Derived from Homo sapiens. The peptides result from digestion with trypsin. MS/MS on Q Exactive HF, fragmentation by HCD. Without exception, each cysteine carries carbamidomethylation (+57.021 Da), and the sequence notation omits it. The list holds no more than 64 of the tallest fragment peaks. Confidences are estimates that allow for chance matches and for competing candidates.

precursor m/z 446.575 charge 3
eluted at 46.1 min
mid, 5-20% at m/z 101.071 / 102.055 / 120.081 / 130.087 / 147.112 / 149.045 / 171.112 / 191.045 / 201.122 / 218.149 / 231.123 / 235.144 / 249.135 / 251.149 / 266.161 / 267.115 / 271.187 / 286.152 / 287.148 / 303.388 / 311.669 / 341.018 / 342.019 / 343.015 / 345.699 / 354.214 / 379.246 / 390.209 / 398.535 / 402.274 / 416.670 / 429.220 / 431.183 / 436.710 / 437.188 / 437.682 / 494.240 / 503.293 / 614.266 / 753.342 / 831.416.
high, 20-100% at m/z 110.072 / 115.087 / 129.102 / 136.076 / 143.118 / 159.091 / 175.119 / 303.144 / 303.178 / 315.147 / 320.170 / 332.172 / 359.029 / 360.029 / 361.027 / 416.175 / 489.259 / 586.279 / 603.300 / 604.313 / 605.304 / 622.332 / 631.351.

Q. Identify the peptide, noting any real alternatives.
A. KHIQDLNWQR, 0.99

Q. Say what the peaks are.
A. 603.30 [y4] | 110.07 [imm. H] | 489.26 [y3] | 175.12 [y1] | 622.33 [b5] | 159.09 [imm. W] | 303.18 [y2] | 586.28 [y4-17] | 101.07 [imm. Q] | 266.16 [b2] | 831.42 [y6] | 311.67 [b5(2+)] | 286.15 [y2-17] | 379.25 [b3] | 249.14 [b2-17] | 494.24 [internal HIQD]

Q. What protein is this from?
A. Pre-mRNA-splicing factor SPF27 (BCAS2, O75934), residues 158 to 167.